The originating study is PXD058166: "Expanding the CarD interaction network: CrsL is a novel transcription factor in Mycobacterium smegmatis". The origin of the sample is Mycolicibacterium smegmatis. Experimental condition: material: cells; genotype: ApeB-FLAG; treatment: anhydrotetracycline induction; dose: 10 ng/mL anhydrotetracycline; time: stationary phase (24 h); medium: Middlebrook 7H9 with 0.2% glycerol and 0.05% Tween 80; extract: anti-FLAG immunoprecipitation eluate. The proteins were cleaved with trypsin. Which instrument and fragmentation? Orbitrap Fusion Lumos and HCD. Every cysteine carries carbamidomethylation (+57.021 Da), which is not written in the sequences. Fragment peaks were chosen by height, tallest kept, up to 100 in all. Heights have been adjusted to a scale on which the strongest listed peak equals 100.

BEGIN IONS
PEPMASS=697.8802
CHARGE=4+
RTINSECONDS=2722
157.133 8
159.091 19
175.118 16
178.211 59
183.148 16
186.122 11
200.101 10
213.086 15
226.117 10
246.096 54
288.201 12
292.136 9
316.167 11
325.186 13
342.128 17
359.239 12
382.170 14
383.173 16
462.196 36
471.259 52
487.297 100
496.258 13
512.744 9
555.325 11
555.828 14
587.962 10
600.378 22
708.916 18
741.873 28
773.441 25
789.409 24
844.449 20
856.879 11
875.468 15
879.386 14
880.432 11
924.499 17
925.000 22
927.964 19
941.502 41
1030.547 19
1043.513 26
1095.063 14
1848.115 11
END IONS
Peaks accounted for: 175.12 (y1 +R); 288.20 (y2 +L); 359.24 (y3 +A); 487.30 (y5 +GA); 600.38 (y6 +L); 844.45 (y8 +DE); 941.50 (y9 +P); 471.26 (y9(2+)); 555.33 (b10(2+)); 708.92 (b13(2+) +PPI); 773.44 (b14(2+) +E); 924.50 (b18(2+)); 1030.55 (b20(2+) +PD); 1095.06 (b21(2+) +E); 200.10 (int GAA); 213.09 (int PD); 325.19 (int PIN); 342.13 (int PDE); 555.83 (b10(2+) iso1); 925.00 (b18(2+) iso1)
Hits:
  KKIPINVCVGPPIEASGSPDELGAALR (prob. 90%)
Chemical formula: C122H206N34O38S | Mass error: -1.3 ppm | Matched intensity: 51% | Bonds covered: 11 of 26 | Protein match: Phospholipid/glycerol acyltransferase (MSMEI_6240, I7GFR2) | Residues: 166-192